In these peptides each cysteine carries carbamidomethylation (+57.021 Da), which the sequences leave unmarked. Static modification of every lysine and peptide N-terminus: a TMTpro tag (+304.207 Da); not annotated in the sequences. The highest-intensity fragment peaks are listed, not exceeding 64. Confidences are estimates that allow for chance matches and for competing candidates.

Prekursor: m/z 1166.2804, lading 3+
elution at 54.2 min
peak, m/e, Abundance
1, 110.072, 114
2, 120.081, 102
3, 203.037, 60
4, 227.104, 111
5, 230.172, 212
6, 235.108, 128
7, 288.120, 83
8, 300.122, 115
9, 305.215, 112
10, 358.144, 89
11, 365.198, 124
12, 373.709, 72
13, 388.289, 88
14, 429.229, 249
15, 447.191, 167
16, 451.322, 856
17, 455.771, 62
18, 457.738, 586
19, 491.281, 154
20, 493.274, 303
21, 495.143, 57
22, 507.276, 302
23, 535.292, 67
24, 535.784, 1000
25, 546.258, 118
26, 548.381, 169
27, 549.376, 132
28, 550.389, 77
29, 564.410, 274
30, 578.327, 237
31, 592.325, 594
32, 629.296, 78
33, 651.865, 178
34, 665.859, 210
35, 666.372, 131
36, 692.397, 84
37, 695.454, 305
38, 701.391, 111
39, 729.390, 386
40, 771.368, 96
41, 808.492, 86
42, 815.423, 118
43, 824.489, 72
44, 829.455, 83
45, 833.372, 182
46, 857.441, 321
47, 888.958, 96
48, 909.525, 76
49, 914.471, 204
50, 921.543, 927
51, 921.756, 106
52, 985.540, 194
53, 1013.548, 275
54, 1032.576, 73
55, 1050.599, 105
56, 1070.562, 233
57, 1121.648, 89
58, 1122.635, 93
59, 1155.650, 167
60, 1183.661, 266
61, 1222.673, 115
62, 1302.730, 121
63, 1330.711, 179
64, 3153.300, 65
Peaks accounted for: 110.072: immonium H; 120.081: immonium F; 227.104: internal EP; 288.120: internal TAD; 305.215: tag ion; 358.144: internal PEM; 365.198: b4^2; 429.229: b5^2; 451.322: y1; 457.738: b6^2; 491.281: b2; 507.276: b7^2; 535.784: b8^2; 564.410: y2; 592.325: b3; 665.859: b10^2; 695.454: y3; 701.391: a4; 729.390: b4; 824.489: y4; 829.455: a5; 857.441: b5; 914.471: b6; 921.543: y5; 985.540: a7; 1013.548: b7; 1032.576: y6-18; 1050.599: y6; 1070.562: b8; 1155.650: a9; 1183.661: b9; 1222.673: y8; 1330.711: b10
Top hit: GETHQGVGLFPSNFVTADLTAEPEMIK (confidence 99%)
Calculated mass: 3495.8205 Da; Precursor mass error: -0.3 ppm; Bond coverage: 16 of 26; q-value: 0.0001; Measured neutral mass: 3495.819 Da

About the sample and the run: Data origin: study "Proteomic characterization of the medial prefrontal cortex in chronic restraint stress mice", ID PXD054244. The sample under study is from Mus musculus. The peptides result from digestion with trypsin. Acquired on Orbitrap Fusion Lumos.